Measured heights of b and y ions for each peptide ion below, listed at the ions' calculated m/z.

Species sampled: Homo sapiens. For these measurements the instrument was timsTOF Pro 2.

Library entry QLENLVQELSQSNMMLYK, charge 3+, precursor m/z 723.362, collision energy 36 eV
598.320	70	b5
685.341	12	y5
697.388	74	b6
954.489	43	b8
1101.507	100	y9

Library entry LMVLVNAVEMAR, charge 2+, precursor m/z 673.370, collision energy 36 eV
245.132	6	b2
344.200	60	b3
377.197	57	y3
457.284	29	b4
506.239	32	y4
556.353	45	b5
605.308	96	y5
676.345	15	y6
741.433	53	b7
790.388	100	y7
889.456	50	y8
1002.540	48	y9
1100.584	27	b10
1101.609	8	y10

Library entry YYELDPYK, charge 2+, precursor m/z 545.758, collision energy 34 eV
310.176	79	y2
407.229	92	y3
522.256	89	y4
635.340	45	y5
764.383	100	y6
927.446	11	y7

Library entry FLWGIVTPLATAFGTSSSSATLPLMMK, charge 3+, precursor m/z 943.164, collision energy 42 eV
409.194	46	y3
447.239	18	b3
504.261	56	b4
522.278	29	y4
617.345	100	b5
619.331	97	y5
626.817	49	y12(2+)
716.413	55	b6
779.386	40	y15(2+)
817.461	38	b7
833.462	28	y7
904.499	62	y8
914.513	39	b8
991.531	35	y9
1006.016	53	y20(2+)
1027.598	47	b9
1078.563	26	y10
1098.635	17	b10
1165.596	44	y11
1199.682	27	b11
1252.628	40	y12
1270.719	21	b12
1353.675	41	y13
1410.697	60	y14
1474.809	17	b14
1557.765	22	y15

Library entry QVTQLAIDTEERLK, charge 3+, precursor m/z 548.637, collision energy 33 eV
388.219	57	y6(2+)
416.298	31	y3
457.241	63	b4
502.275	55	y8(2+)
537.793	47	y9(2+)
545.341	54	y4
570.325	43	b5
594.335	100	y10(2+)
674.383	33	y5
708.888	59	y12(2+)
775.431	61	y6
890.458	39	y7
1003.542	69	y8
1074.579	36	y9
1187.663	20	y10

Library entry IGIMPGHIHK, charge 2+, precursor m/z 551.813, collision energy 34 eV
284.172	76	y2
284.197	77	b3
397.256	41	y3
534.315	54	y4
591.336	36	y5
688.389	100	y6
706.370	38	b7
819.429	6	y7
819.455	41	b8
932.513	6	y8
989.535	40	y9

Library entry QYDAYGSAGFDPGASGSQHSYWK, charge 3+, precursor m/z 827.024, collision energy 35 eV
292.129	19	b2
333.192	68	y2
407.156	38	b3
478.193	76	b4
496.255	43	y3
540.249	67	y9(2+)
583.287	50	y4
604.278	52	y11(2+)
641.257	45	b5
652.805	52	y12(2+)
698.278	56	b6
710.318	88	y13(2+)
720.346	19	y5
785.310	41	b7
812.363	70	y15(2+)
847.882	48	y16(2+)
848.405	28	y6
856.347	38	b8
891.398	55	y17(2+)
913.369	30	b9
919.908	100	y18(2+)
935.437	27	y7
992.458	45	y8
1001.440	91	y19(2+)
1036.958	66	y20(2+)
1079.490	42	y9
1094.472	68	y21(2+)
1150.528	22	y10
1166.980	31	b22(2+)
1175.464	24	b11
1304.602	38	y12
1419.629	15	y13

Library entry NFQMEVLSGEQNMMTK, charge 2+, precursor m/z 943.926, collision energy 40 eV
262.119	65	b2
379.201	24	y3
390.177	85	b3
510.241	38	y4
521.218	49	b4
624.284	78	y5
650.260	75	b5
749.329	42	b6
752.343	51	y6
862.413	48	b7
881.386	60	y7
938.407	61	y8
949.445	64	b8
1006.466	80	b9
1025.439	46	y9
1135.509	9	b10
1138.523	100	y10
1237.592	30	y11
1263.567	41	b11
1366.634	42	y12
1497.675	21	y13